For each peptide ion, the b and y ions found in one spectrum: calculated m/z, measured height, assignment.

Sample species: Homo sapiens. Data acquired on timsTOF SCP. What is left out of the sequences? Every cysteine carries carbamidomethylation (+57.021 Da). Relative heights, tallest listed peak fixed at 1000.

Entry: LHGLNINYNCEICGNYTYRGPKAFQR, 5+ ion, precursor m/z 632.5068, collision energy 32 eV
	251.15,326 [b2]
	308.17,582 [b3]
	421.26,721 [b4]
	450.25,826 [y3]
	463.25,756 [b8^2]
	535.30,337 [b5]
	561.81,628 [y9^2]
	600.28,1000 [b10^2]
	612.34,930 [y10^2]
	648.38,814 [b6]
	649.38,582 [y5]
	693.87,732 [y11^2]
	762.43,802 [b7]
	779.40,453 [y13^2]
	803.45,105 [y7]
	859.41,744 [y14^2]
	915.96,442 [y15^2]
	925.49,686 [b8]
	1060.49,570 [y17^2]

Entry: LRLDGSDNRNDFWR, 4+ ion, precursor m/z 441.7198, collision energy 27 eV
	270.19,1000 [b2]
	361.20,636 [y2]
	383.28,300 [b3]
	498.30,418 [b4]
	504.24,836 [y7^2]
	555.32,264 [b5]
	561.76,636 [y8^2]
	605.27,591 [y9^2]
	623.29,464 [y4]
	737.34,82 [y5]

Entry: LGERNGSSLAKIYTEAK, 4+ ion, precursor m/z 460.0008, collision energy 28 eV
	218.15,578 [y2]
	300.16,495 [b3]
	347.19,495 [y3]
	448.24,771 [y4]
	456.26,193 [b4]
	462.26,284 [y8^2]
	518.81,917 [y9^2]
	557.30,642 [b11^2]
	562.32,495 [y10^2]
	570.30,707 [b5]
	611.30,771 [y5]
	627.32,477 [b6]
	634.35,1000 [y12^2]
	691.37,220 [y13^2]
	714.35,431 [b7]
	724.39,569 [y6]
	745.90,835 [b14^2]
	801.38,339 [b8]
	923.52,349 [y8]
	985.51,83 [b10]

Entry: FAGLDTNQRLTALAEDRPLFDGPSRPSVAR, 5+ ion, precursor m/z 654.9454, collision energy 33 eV
	276.13,406 [b3]
	463.76,878 [y9^2]
	529.31,135 [y5]
	594.81,662 [y11^2]
	651.35,622 [y12^2]
	699.88,1000 [y13^2]
	1217.63,689 [b11]